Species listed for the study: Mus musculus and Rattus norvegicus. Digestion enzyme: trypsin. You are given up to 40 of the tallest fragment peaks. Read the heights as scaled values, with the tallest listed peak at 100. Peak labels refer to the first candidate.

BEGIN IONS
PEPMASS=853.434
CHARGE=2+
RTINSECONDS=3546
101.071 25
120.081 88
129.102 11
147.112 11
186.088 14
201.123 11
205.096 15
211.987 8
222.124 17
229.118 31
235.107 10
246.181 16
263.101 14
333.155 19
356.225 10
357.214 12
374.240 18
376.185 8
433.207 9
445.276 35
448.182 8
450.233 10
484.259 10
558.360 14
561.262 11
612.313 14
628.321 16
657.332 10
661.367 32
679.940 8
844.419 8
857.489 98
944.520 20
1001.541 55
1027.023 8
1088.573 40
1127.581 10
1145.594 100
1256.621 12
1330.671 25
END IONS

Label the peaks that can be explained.
147.112 y1, 246.181 y2, 374.240 y3, 445.276 y4, 558.360 y5, 661.367 y6, 857.489 y8, 944.520 y9, 1001.541 y10, 1088.573 y11, 1145.594 y12, 1330.671 y14, 229.118 b2, 376.185 b3, 433.207 b4, 561.262 b5, 129.102 y1-18, 356.225 y3-18, 357.214 y3-17, 1127.581 y12-18, 1256.621 y13-17, 628.321 y13-18(2+), 657.332 y14-17(2+), 201.123 a2, 844.419 precursor-18(2+), 186.088 int(GQ), 205.096 int(FG), 235.107 int(DF-28), 263.101 int(DF), 333.155 int(FGQ), 448.182 int(DFGQ), 484.259 int(PVCLA), 612.313 int(PVCLAQ), 101.071 imm(Q), 120.081 imm(F)

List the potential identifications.
LDFGQGSGSPVCLAQVK
Certainty: 0.99

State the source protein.
Protein bassoon (Bsn, O88737, Mus musculus), residues 1764 to 1780 (shared; other genes: 1).

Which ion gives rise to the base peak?
For m/z 1145.594, the assignment is y12: the last 12 residues (GSGSPVCLAQVK), charge 1+.

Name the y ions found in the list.
y1, y2, y3, y4, y5, y6, y8, y9, y10, y11, y12 and y14.